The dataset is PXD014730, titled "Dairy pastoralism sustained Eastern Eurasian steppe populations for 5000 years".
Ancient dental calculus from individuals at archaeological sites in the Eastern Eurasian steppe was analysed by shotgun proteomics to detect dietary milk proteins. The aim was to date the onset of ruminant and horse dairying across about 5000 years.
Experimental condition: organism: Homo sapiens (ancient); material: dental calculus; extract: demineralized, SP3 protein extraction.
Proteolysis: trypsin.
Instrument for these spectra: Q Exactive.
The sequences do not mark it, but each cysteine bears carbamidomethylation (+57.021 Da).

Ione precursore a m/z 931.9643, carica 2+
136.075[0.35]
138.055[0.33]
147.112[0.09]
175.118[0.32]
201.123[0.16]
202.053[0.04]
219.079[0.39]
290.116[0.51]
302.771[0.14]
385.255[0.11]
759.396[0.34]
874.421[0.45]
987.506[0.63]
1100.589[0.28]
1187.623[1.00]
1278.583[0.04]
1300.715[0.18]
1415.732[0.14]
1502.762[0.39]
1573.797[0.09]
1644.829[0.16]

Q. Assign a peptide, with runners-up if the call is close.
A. AM[+15.9949]AASDISLLDSESAPLR
Confidence in the match: secure

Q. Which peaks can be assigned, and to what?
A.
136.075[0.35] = unknown
138.055[0.33] = unknown
147.112[0.09] = unknown
175.118[0.32] = y1+
201.123[0.16] = int. IS
202.053[0.04] = unknown
219.079[0.39] = b2+
290.116[0.51] = b3+
302.771[0.14] = unknown
385.255[0.11] = y3+
759.396[0.34] = y7+
874.421[0.45] = y8+
987.506[0.63] = y9+
1100.589[0.28] = y10+
1187.623[1.00] = y11+
1278.583[0.04] = unknown
1300.715[0.18] = y12+
1415.732[0.14] = y13+
1502.762[0.39] = y14+
1573.797[0.09] = y15+
1644.829[0.16] = y16+

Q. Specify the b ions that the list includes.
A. b2 and b3.

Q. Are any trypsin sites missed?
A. No.